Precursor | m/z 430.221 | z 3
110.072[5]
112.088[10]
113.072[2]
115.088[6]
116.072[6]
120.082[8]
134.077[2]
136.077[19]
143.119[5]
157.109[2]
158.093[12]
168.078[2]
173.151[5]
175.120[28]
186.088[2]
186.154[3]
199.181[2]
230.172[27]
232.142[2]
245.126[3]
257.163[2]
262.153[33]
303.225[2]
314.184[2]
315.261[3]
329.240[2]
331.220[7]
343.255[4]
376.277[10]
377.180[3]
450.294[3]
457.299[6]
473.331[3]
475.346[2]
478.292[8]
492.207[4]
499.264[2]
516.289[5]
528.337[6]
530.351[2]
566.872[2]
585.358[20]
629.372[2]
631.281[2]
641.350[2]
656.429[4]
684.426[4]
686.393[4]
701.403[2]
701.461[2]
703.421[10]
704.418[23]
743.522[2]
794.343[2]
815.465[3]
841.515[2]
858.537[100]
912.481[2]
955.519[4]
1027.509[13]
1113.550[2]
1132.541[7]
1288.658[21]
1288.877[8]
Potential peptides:
1) (tmt)-TFYRDDSR (high, 99%)
Theoretical neutral mass: 1287.6411 Da
Share of listed intensity explained: 42%
Bonds covered: 7 of 7
Protein: Cytochrome c1 (qcrC, Q0K6A7)
Protein positions: 130-137
Organism: Cupriavidus necator
Observed mass: 1287.641 Da
Order not fixed by the main ion series: none
Identified fragments: 112.088 = imm R-NH3, 120.082 = imm F, 136.077 = imm Y, 157.109 = y1-H2O+, 158.093 = y1-NH3+, 175.120 = y1+, 230.172 = cleaved tag, 245.126 = y2-NH3+, 262.153 = y2+, 303.225 = a1+, 331.220 = b1+, 377.180 = y3+, 450.294 = a2+, 478.292 = b2+, 492.207 = y4+, 631.281 = y5-NH3+, 641.350 = b3+, 794.343 = y6-NH3+, 912.481 = b5+, 1027.509 = b6+, 1288.658 = precursor+

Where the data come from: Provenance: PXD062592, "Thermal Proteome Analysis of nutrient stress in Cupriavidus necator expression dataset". The origin of the sample is Cupriavidus necator H16. Sample conditions: strain: H16; material: cells. The proteins were cleaved with trypsin. The measurements were made on Q Exactive. Note that fragments of known charge are reported as if singly charged.